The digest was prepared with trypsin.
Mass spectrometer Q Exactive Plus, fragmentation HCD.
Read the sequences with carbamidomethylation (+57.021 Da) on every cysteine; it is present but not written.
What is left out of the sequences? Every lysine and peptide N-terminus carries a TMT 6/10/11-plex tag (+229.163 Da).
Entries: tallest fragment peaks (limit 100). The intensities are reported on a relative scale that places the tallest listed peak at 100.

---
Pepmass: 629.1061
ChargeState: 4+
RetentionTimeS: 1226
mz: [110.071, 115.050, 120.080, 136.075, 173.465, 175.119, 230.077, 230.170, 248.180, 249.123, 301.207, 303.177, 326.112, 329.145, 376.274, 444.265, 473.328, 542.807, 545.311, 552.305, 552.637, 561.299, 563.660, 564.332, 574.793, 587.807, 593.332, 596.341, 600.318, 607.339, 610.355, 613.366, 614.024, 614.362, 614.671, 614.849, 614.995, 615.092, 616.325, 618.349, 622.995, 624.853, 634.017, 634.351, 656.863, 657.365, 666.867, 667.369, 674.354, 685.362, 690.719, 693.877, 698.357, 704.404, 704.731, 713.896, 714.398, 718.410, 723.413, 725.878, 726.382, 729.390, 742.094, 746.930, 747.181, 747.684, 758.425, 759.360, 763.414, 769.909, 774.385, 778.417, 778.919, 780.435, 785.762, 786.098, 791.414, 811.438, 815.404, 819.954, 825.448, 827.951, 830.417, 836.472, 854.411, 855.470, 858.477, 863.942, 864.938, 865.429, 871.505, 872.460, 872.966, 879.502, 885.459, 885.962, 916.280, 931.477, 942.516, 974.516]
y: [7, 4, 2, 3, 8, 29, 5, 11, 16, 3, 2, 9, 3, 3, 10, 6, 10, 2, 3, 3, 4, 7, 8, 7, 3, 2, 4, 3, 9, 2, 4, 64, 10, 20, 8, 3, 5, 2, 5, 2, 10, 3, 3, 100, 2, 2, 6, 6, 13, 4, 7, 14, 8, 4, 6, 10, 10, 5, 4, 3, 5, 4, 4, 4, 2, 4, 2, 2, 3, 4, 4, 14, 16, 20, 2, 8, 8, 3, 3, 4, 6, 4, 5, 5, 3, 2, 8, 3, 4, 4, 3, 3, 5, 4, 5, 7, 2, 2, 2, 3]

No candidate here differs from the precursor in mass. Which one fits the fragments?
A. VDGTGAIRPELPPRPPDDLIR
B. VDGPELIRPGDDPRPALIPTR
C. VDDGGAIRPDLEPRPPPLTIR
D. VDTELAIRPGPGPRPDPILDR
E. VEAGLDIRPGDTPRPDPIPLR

(D)

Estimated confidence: 0.98
Peak labels: y1 175.119 | tag ion 230.170 | b2 444.265 | b3 545.311 | b14^3 563.660 | b8^2 564.332 | y5-17 596.341 | y5 613.366 | y17^3 614.024 | y17^3 M+1 614.362 | precursor-17^4 624.853 | b16^3 634.351 | b4 674.354 | y13-17^2 685.362 | y19^3 690.719 | y13^2 693.877 | b18^3 704.404 | b12^2 718.410 | b19^3 742.094 | b13-17^2 758.425 | y14-17^2 763.414 | b20^3 780.435 | y15-17^2 819.954 | y7 825.448 | b14-17^2 836.472 | y16-17^2 855.470 | b6 858.477 | b16-17^2 942.516